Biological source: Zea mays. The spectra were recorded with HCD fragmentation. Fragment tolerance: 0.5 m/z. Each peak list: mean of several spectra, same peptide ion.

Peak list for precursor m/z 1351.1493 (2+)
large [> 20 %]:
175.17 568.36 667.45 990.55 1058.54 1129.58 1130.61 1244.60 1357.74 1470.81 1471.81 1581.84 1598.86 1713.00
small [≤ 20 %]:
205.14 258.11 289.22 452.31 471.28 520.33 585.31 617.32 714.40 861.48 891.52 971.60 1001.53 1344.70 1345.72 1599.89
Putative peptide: VIM[+15.9949]GVTDEELQLLDAFEDVEYTR 99%
Modifications: oxidation on M3 | Calculated mass: 2700.2840 Da | Explained intensity: 84% | Bonds covered: 12 of 22
Ions assigned: 175.17 [y1]; 568.36 [y4]; 617.32 [b6]; 667.45 [y5]; 714.40 [b7-H2O]; 861.48 [b8]; 990.55 [b9]; 1058.54 [y8]; 1129.58 [y9]; 1130.61 [y9+i]; 1244.60 [y10]; 1344.70 [b12]; 1345.72 [b12+i]; 1357.74 [y11]; 1470.81 [y12]; 1471.81 [y12+i]; 1581.84 [y13-NH3]; 1598.86 [y13]; 1599.89 [y13+i]